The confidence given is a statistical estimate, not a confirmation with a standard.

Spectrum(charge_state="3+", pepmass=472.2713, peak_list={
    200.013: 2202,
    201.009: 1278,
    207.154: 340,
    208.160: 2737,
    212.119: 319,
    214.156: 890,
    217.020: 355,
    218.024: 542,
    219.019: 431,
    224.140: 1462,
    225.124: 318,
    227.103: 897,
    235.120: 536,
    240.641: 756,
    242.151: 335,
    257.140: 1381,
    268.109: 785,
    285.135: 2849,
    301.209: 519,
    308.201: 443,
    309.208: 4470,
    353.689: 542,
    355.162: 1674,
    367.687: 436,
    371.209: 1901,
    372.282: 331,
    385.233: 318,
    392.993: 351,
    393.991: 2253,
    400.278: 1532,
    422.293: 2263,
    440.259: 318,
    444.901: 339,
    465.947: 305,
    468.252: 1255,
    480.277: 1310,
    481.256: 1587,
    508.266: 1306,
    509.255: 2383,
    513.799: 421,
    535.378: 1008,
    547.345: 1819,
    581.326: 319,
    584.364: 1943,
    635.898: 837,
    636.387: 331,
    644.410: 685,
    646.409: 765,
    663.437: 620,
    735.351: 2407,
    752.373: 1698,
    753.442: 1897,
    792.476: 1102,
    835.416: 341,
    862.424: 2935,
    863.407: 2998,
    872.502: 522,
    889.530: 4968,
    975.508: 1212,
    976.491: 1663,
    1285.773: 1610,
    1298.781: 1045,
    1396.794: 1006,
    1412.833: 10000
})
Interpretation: QLFHPEQLITGK[Label:2H(4)]
Probability: 50%
Alternatives: QIFHPEQLITGK[Label:2H(4)] (50%)
Mass alone cannot separate the I and L versions.
Peak assignments (first sequence): 208.160 -> y2; 214.156 -> a2; 224.140 -> b2-H2O; 225.124 -> b2-NH3; 227.103 -> int. PE; 235.120 -> int. HP; 242.151 -> b2; 257.140 -> int. FH-CO; 285.135 -> int. FH; 309.208 -> y3; 355.162 -> int. PEQ; 367.687 -> b6-H2O^2; 371.209 -> b3-H2O; 422.293 -> y4; 468.252 -> int. PEQL; 508.266 -> b4-H2O; 509.255 -> b4-NH3; 513.799 -> y9^2; 535.378 -> y5; 581.326 -> int. PEQLI; 646.409 -> y6-NH3; 663.437 -> y6; 735.351 -> b6-NH3; 752.373 -> b6; 792.476 -> y7; 862.424 -> b7-H2O; 863.407 -> b7-NH3; 872.502 -> y8-NH3; 889.530 -> y8; 975.508 -> b8-H2O; 976.491 -> b8-NH3

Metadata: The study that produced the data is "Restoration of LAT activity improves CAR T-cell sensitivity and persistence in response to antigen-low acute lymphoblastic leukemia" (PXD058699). Sample from Homo sapiens. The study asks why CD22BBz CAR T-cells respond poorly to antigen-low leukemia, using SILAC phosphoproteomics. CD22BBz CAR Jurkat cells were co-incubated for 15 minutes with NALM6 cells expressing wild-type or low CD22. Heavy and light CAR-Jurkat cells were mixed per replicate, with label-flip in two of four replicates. Proteins were subjected to digestion with trypsin. Recorded on Q Exactive HF-X. Note that fragments of known charge are reported as if singly charged.